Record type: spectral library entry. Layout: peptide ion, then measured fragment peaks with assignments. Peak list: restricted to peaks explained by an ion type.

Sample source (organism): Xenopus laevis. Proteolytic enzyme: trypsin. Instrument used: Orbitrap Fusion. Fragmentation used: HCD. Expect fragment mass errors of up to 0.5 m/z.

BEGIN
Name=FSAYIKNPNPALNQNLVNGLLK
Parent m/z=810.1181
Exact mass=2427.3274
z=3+
m/z        intensité  attribution
--------------------------------
129.09     100        y1-H2O
136.16     59         immonium Y
147.09     41         y1
217.11     43         b2-H2O
235.12     42         b2
288.17     51         b3-H2O
518.52     38         b9 2+
544.36     48         y5
643.41     42         y6
870.58     62         y8
924.23     33         y17 2+
998.59     45         y9
1035.59    31         b9
1112.55    65         y10
1113.69    47         y10 13C
1225.79    45         y11
END
Match confidence: 99%